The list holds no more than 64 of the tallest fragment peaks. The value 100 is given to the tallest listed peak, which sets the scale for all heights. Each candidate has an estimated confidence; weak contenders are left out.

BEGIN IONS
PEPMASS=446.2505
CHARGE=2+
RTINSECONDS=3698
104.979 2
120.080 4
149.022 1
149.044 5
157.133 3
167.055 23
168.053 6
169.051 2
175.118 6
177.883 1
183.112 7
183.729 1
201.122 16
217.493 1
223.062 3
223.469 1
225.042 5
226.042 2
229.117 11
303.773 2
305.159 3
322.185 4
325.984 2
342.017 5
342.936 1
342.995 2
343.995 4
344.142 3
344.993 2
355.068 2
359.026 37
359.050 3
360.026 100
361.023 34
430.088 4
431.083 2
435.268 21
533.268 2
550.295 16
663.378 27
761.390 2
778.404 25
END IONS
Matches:
* DLDIIFR (fairly confident, 95%)
Formula: C41H66N10O12 | Calculated monoisotopic mass: 890.4862 Da | Precursor error: +0.3 ppm | Explained intensity: 23% | Bond coverage: 5 of 6 | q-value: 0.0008 | Protein match: Uncharacterized protein LOC116305413 (LOC116305413, A0A6P8IVY7) | Protein positions: 112-118 | Residues the ladder does not order: D1-L2
Peaks accounted for: 120.080 [immonium F]; 175.118 [y_1]; 201.122 [a_2]; 229.117 [b_2]; 305.159 [y_2-NH3]; 322.185 [y_2]; 344.142 [b_3]; 435.268 [y_3]; 663.378 [y_5]

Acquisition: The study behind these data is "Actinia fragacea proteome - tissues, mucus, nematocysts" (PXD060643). The sample comes from Actinia fragacea. Conditions of this sample: extract: SDT buffer protein extract, trypsin digest. Digestion protease: trypsin. Note that the instrument was Q Exactive HF.